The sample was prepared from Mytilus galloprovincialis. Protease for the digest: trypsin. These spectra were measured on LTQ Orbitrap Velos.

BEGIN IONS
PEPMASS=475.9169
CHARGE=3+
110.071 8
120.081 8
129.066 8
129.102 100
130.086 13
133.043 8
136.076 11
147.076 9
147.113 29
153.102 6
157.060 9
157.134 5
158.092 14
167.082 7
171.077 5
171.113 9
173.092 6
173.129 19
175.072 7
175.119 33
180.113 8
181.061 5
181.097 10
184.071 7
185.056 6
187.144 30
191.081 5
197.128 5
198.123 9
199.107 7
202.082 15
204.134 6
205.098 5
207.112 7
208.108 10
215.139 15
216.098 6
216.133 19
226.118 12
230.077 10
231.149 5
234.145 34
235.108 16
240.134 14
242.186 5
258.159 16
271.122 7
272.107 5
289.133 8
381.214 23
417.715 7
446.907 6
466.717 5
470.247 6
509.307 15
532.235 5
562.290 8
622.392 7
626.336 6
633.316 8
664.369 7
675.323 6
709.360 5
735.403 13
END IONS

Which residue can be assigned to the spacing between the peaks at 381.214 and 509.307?
Here the gap is 128.093, a match for lysine (K) with its residue mass of 128.095.

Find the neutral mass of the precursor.
1424.729 Da, i.e. (m/z − 1.00728) × 3.

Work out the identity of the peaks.
147.113 y(1), 234.145 y(2), 381.214 y(3), 509.307 y(4), 622.392 y(5), 562.290 y(10)++, 626.336 y(11)++, 446.907 y(12)+++, 175.072 b(2), 532.235 b(5), 129.102 y(1)-H2O, 130.086 y(1)-NH3, 216.133 y(2)-H2O, 157.060 b(2)-H2O, 147.076 a(2), 120.081 F immonium

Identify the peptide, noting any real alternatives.
1) SSKNDSNAIKFSK, 0.99